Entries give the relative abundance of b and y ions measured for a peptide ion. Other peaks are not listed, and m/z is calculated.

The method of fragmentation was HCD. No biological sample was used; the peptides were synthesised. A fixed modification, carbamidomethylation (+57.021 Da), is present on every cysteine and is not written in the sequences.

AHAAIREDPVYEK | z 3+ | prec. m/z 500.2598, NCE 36
productMz 209.103, RelativeIntensity 100, label b2
productMz 147.113, RelativeIntensity 39, label y1
productMz 481.246, RelativeIntensity 34, label b9++
productMz 432.720, RelativeIntensity 29, label b8++
productMz 439.219, RelativeIntensity 27, label y3
productMz 635.340, RelativeIntensity 23, label y5
productMz 645.838, RelativeIntensity 20, label y11++
productMz 276.155, RelativeIntensity 17, label y2
productMz 280.140, RelativeIntensity 16, label b3
productMz 864.432, RelativeIntensity 12, label b8
productMz 530.780, RelativeIntensity 9, label b10++
productMz 1060.553, RelativeIntensity 7, label b10
productMz 610.320, RelativeIntensity 5, label y10++
productMz 351.178, RelativeIntensity 4, label b4
productMz 961.485, RelativeIntensity 4, label b9
productMz 538.287, RelativeIntensity 3, label y4
productMz 574.801, RelativeIntensity 1, label y9++
productMz 714.367, RelativeIntensity 1, label y12++

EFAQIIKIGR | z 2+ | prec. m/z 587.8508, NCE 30
productMz 586.404, RelativeIntensity 100, label y5
productMz 699.488, RelativeIntensity 63, label y6
productMz 473.319, RelativeIntensity 54, label y4
productMz 449.795, RelativeIntensity 50, label y8++
productMz 898.583, RelativeIntensity 48, label y8
productMz 827.546, RelativeIntensity 36, label y7
productMz 232.140, RelativeIntensity 33, label y2
productMz 277.118, RelativeIntensity 32, label b2
productMz 345.224, RelativeIntensity 25, label y3
productMz 476.214, RelativeIntensity 20, label b4
productMz 523.329, RelativeIntensity 17, label y9++
productMz 589.298, RelativeIntensity 15, label b5
productMz 414.277, RelativeIntensity 13, label y7++
productMz 175.119, RelativeIntensity 12, label y1
productMz 348.155, RelativeIntensity 8, label b3
productMz 702.382, RelativeIntensity 3, label b6
productMz 350.247, RelativeIntensity 2, label y6++

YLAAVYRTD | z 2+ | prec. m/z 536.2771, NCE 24
productMz 795.400, RelativeIntensity 100, label y7
productMz 277.155, RelativeIntensity 57, label b2
productMz 554.257, RelativeIntensity 32, label y4
productMz 724.362, RelativeIntensity 32, label y6
productMz 653.325, RelativeIntensity 26, label y5
productMz 348.192, RelativeIntensity 24, label b3
productMz 419.229, RelativeIntensity 13, label b4
productMz 518.297, RelativeIntensity 7, label b5
productMz 908.484, RelativeIntensity 5, label y8
productMz 398.203, RelativeIntensity 4, label y7++
productMz 235.092, RelativeIntensity 3, label y2
productMz 391.194, RelativeIntensity 3, label y3
productMz 134.045, RelativeIntensity 2, label y1
productMz 454.745, RelativeIntensity 2, label y8++
productMz 469.758, RelativeIntensity 2, label b8++
productMz 837.462, RelativeIntensity 2, label b7

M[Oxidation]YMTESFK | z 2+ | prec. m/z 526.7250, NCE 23
productMz 742.344, RelativeIntensity 100, label y6
productMz 611.304, RelativeIntensity 58, label y5
productMz 311.106, RelativeIntensity 42, label b2
productMz 905.407, RelativeIntensity 27, label y7
productMz 442.146, RelativeIntensity 21, label b3
productMz 510.256, RelativeIntensity 11, label y4
productMz 381.213, RelativeIntensity 10, label y3
productMz 147.113, RelativeIntensity 8, label y1
productMz 294.181, RelativeIntensity 5, label y2
productMz 543.194, RelativeIntensity 3, label b4
productMz 672.237, RelativeIntensity 3, label b5
productMz 371.676, RelativeIntensity 2, label y6++